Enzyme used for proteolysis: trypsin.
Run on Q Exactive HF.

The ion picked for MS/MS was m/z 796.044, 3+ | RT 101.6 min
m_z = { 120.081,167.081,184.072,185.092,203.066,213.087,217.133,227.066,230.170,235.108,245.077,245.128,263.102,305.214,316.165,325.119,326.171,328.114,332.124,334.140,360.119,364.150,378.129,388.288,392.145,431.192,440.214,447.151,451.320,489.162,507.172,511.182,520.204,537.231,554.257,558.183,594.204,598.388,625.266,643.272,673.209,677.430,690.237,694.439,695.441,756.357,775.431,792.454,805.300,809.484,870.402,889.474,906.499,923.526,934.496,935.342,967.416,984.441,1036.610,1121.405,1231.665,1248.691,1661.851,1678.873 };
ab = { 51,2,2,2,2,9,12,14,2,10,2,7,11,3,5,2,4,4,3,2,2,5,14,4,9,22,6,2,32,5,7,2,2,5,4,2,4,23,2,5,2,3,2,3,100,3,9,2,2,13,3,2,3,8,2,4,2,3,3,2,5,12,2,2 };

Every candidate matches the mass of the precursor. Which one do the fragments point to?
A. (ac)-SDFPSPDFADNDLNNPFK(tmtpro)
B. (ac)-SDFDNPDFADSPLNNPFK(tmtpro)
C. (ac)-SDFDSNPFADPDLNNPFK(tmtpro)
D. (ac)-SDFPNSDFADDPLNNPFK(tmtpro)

(ac)-SDFDSNPFADPDLNNPFK(tmtpro), option C.

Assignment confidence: firm
Peak identities: {"120.081": "imm. F", "185.092": "internal DP-CO", "203.066": "internal DS", "213.087": "internal DP", "217.133": "internal PF-CO", "227.066": "b2-H2O+", "235.108": "internal DF-CO", "245.077": "b2+", "245.128": "internal PF", "263.102": "internal DF", "305.214": "whole tag", "316.165": "internal PFA", "326.171": "internal PDL", "328.114": "internal DPD", "334.140": "internal FAD", "364.150": "a3+", "378.129": "internal DFD", "392.145": "b3+", "431.192": "internal PFAD", "440.214": "internal PDLN", "451.320": "y1+", "489.162": "b4-H2O+", "507.172": "b4+", "554.257": "internal PDLNN", "594.204": "b5+", "598.388": "y2+", "643.272": "internal PFADPD", "677.430": "y3-H2O+", "690.237": "b6-H2O+", "695.441": "y3+", "792.454": "y4-NH3+", "805.300": "b7+", "809.484": "y4+", "906.499": "y5-NH3+", "923.526": "y5+", "935.342": "b8-NH3+", "1036.610": "y6+", "1121.405": "b10-NH3+", "1231.665": "y8-NH3+", "1248.691": "y8+", "1661.851": "y12-NH3+", "1678.873": "y12+"}